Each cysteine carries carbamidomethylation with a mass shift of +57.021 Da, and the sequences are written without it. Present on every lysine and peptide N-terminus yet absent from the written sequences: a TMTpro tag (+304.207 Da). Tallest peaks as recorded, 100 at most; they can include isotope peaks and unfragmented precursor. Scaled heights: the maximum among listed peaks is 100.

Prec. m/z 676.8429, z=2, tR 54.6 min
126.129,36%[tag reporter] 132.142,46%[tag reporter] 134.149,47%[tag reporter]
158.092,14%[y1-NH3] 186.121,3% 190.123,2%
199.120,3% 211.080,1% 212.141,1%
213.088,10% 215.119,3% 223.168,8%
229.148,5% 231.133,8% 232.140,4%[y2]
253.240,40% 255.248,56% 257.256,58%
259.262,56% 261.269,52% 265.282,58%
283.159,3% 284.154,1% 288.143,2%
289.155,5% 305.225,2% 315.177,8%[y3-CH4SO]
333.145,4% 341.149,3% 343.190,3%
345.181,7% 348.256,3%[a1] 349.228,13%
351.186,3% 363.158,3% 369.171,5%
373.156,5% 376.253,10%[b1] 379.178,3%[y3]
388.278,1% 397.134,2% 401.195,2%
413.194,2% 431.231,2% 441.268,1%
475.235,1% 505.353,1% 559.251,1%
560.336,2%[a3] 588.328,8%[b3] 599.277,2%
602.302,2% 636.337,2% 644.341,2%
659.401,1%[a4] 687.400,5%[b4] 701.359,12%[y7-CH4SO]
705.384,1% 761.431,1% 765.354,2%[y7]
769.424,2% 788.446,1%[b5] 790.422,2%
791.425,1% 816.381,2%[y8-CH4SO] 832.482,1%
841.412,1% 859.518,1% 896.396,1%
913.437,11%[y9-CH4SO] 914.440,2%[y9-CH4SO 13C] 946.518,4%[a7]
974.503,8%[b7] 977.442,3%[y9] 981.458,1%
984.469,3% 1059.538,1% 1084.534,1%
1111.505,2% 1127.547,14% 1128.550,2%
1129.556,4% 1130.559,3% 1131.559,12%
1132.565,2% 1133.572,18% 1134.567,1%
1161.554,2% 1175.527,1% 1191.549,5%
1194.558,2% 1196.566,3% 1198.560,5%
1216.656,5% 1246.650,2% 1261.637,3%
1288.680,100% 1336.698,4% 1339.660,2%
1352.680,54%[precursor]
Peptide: APDVTADM[Oxidation]GR [good]
Modified residues: oxidation on M8
Calculated mass: 1351.6727 Da
Precursor mass error: -1.0 ppm
Matched intensity: 30%
Bonds covered: 6 of 9
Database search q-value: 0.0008

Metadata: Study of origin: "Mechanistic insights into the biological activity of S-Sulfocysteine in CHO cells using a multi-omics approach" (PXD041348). The sample comes from Cricetulus griseus. The peptides come from proteins digested with trypsin. The mass spectrometer used for acquisition was timsTOF Pro.